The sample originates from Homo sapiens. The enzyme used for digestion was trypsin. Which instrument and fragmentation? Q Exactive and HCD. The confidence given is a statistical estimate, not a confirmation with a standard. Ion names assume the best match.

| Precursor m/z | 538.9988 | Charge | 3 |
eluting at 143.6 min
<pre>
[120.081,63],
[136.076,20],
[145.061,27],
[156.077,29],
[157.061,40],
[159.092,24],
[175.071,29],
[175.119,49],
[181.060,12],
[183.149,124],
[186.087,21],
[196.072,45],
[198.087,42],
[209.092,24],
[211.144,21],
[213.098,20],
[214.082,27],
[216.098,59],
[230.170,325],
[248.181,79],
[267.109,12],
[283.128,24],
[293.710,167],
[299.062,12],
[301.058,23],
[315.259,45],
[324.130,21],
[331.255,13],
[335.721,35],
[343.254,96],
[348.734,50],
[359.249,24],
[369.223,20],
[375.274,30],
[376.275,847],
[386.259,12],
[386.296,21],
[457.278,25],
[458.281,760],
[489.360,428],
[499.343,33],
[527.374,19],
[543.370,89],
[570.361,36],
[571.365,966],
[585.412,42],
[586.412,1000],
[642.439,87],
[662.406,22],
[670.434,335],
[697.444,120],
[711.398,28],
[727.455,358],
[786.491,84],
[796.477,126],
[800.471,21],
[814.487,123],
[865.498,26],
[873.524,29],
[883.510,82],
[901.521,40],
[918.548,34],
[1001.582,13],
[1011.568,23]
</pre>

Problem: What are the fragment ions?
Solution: {"y1": 376.275, "y2": 489.360, "y3": 586.412, "y3 2+": 293.710, "b1": 343.254, "b2": 458.281, "b3": 571.365, "b4": 670.434, "b5": 727.455, "b6": 814.487, "b7": 901.521, "y1-NH3": 359.249, "y4-NH3": 697.444, "b6-H2O": 796.477, "b7-H2O": 883.510, "b8-H2O": 1011.568, "a1": 315.259, "a3": 543.370, "a4": 642.439, "a6": 786.491, "a7": 873.524, "internal-GS": 145.061, "internal-SS-H2O": 157.061, "internal-SS": 175.071, "internal-PI-CO": 183.149, "internal-SQ-H2O": 198.087, "internal-PI": 211.144, "internal-SQ": 216.098, "tag ion": 230.170}

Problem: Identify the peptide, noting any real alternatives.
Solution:
#1 (+229.16)-LDLVGSSQPIK(+229.16) [99%]